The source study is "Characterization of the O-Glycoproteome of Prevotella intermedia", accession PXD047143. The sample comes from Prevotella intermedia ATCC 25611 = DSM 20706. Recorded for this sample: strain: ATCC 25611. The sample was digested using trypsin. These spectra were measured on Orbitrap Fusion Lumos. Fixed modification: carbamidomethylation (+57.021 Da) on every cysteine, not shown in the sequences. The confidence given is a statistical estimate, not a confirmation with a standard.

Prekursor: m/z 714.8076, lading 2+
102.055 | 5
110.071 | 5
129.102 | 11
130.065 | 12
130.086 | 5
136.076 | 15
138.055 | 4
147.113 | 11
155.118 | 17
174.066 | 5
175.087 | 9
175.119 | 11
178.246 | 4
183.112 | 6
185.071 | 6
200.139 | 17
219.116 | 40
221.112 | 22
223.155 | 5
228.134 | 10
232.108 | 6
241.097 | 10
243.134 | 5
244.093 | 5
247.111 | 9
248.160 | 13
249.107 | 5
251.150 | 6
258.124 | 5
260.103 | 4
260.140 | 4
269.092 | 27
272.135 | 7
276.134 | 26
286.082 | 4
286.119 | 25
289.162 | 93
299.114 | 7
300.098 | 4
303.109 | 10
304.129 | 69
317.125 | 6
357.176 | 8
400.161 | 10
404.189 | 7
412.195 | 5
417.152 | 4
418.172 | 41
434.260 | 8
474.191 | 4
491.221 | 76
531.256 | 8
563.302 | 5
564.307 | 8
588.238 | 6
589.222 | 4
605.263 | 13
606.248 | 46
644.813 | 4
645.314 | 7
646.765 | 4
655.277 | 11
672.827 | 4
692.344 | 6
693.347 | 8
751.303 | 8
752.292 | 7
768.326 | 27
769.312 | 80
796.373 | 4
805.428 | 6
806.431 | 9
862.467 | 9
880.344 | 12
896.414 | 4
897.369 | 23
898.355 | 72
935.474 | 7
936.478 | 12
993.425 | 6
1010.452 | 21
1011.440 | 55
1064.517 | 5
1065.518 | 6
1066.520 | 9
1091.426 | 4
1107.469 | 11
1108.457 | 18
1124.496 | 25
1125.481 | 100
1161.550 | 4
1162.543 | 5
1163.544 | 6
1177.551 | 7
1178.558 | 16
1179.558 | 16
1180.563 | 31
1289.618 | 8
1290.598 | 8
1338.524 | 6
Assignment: TW[Oxidation]NLEYDSDNR (more likely than not, 75%)
Neutral mass: 1427.601 Da
Peak assignments: y1 (175.119); y2 (289.162); y3 (404.189); y4 (491.221); y5 (606.248); y6 (769.312); y7 (898.355); y8 (1011.440); y9 (1125.481); b2 (304.129); b3 (418.172); b4 (531.256); y2-NH3 (272.135); y4-NH3 (474.191); y5-H2O (588.238); y5-NH3 (589.222); y6-H2O (751.303); y6-NH3 (752.292); y7-H2O (880.344); y8-H2O (993.425); y9-H2O (1107.469); y9-NH3 (1108.457); y10-H2O^2+ (655.277); b2-H2O (286.119); b3-H2O (400.161); a2 (276.134); NL-CO internal (200.139); NL internal (228.134); LE internal (243.134); W[Oxidation]N internal (317.125); NLE internal (357.176); immonium E (102.055); immonium Y (136.076)